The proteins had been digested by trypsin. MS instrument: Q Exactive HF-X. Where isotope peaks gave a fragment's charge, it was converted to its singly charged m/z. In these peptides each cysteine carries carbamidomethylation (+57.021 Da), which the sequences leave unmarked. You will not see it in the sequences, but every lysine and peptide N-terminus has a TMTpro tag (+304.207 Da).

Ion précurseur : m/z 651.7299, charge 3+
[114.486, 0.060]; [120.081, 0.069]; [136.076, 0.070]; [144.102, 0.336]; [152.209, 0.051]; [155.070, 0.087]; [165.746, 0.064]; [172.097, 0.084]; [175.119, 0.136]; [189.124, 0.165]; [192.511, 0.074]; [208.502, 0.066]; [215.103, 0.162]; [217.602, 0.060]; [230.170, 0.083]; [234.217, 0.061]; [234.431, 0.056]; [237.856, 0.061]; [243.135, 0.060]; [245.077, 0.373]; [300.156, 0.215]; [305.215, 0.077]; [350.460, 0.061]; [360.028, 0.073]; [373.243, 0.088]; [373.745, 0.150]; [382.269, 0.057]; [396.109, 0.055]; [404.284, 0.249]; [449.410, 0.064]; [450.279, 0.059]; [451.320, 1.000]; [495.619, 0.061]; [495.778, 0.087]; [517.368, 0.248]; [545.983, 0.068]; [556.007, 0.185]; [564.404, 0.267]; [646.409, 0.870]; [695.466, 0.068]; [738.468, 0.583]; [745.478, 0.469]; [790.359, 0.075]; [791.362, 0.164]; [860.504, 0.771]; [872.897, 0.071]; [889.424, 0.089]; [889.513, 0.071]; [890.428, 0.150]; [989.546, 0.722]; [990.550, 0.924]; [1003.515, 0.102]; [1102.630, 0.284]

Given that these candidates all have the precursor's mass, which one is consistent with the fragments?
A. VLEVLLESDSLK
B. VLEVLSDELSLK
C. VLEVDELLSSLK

Answer: C (VLEVDELLSSLK). Series b and y, matched ions: 6 for A, 6 for B and 10 for C.

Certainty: 99%
Explained peaks:
* 451.320 = y1+
* 564.404 = y2+
* 738.468 = y4+
* 404.284 = b1+
* 517.368 = b2+
* 646.409 = b3+
* 745.478 = b4+
* 860.504 = b5+
* 989.546 = b6+
* 1102.630 = b7+
* 215.103 = internal VD
* 243.135 = internal LE
* 245.077 = internal DE
* 305.215 = cleaved tag